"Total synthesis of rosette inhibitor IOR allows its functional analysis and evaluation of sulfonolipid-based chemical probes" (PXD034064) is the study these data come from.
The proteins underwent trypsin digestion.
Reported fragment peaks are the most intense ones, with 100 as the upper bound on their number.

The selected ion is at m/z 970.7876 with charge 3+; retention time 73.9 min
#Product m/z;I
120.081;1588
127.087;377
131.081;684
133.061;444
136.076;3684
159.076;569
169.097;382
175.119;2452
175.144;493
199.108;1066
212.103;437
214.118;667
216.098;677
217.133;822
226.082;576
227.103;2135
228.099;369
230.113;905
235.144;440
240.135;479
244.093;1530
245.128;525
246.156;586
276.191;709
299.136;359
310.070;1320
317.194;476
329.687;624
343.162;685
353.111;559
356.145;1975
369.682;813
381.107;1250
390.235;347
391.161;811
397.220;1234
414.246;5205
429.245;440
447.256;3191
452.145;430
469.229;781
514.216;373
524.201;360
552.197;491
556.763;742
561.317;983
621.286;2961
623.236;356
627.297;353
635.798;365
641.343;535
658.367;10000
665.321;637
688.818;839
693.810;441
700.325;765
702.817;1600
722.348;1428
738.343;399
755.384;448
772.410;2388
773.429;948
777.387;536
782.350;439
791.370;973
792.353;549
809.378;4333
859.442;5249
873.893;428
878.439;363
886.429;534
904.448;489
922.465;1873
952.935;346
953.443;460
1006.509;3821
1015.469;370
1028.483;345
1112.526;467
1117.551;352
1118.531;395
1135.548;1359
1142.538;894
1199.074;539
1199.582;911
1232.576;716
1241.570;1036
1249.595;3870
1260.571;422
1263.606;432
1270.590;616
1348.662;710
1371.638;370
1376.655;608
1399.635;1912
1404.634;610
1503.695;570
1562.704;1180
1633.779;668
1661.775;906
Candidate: ASPEELTQREEEYVNEFSNPFPAAR (0.99)
Modifications: none; Chemical formula: C127H188N34O45; Calculated mass: 2909.3468 Da; Precursor error: -2.0 ppm; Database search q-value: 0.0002; Source protein: Propionyl-CoA carboxylase beta chain, mitochondrial (PTSG_01235, F2U173); Protein positions: 480-504; Measured neutral mass: 2909.341 Da; Residues whose order the peaks leave open: A1-S2, P3-E4, T7-E11
Matched peaks: 175.119 y1, 246.156 y2, 317.194 y3, 414.246 y4, 561.317 y5, 658.367 y6, 329.687 y6 2+, 772.410 y7, 859.442 y8, 1006.509 y9, 1135.548 y10, 1249.595 y11, 1348.662 y12, 1142.538 y19 2+, 1199.074 y20 2+, 1263.606 y21 2+, 1376.655 y23 2+, 159.076 b2, 514.216 b5, 627.297 b6, 1270.590 b11, 635.798 b11 2+, 1399.635 b12, 700.325 b12 2+, 1562.704 b13, 1661.775 b14, 952.935 b16 2+, 397.220 y4-NH3, 641.343 y6-NH3, 755.384 y7-NH3, 1117.551 y10-H2O, 1118.531 y10-NH3, 1232.576 y11-NH3, 131.081 a2, 1371.638 a12, 1633.779 a14, 169.097 internal PA, 199.108 internal PE-CO, 212.103 internal NP, 214.118 internal VN, 216.098 internal NE-CO, 217.133 internal PF-CO, 226.082 internal NE-H2O, 227.103 internal PE, 230.113 internal TQ, 240.135 internal PAA, 244.093 internal NE, 245.128 internal PF, 299.136 internal SNP, 343.162 internal VNE, 356.145 internal PEE, 391.161 internal NEF, 469.229 internal PEEL, 120.081 imm. F, 136.076 imm. Y, 953.443 b16 2+ isotope, 1199.582 y20 2+ isotope